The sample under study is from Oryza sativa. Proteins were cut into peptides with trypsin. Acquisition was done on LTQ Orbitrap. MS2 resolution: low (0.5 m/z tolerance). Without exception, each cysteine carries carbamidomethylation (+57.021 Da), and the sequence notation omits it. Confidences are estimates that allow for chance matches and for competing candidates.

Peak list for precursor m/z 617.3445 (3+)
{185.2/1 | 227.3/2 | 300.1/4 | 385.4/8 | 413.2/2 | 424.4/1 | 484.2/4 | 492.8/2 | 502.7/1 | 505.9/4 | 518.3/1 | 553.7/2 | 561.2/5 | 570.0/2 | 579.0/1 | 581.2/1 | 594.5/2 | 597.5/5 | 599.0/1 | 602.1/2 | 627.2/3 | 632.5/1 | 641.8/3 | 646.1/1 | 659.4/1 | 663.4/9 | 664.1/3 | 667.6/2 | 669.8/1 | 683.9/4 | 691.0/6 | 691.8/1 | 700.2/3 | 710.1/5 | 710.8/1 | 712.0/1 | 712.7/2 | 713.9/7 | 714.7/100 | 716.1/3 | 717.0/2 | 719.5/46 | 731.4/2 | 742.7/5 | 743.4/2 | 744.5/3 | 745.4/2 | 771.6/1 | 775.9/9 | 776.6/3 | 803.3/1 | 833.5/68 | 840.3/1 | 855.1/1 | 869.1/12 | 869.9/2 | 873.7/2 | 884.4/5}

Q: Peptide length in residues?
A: Residues: 16.

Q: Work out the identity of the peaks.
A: b3 300.1 | y3 385.4 | b4 413.2 | y4 484.2 | y8 2+ 505.9 | y9 2+ 570.0 | y5 597.5 | b12 2+ 683.9 | y11 2+ 691.0 | y12 2+ 719.5 | y6 744.5 | y6 iso1 745.4 | y13 2+ 775.9 | y14 2+ 833.5 | y15 2+ 869.1

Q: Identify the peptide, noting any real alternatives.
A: IADIGELQHEFIVPLR
Confidence in the match: very high
Not ruled out: none

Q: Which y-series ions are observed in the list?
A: y3, y4, y5, y6, y8, y9, y11, y12, y13, y14 and y15.

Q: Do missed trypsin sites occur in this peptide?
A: There are none.

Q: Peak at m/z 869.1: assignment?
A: m/z: 869.1 | Ion: y15 2+ | Description: the last 15 residues (ADIGELQHEFIVPLR), charge 2+

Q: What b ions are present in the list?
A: b3, b4 and b12.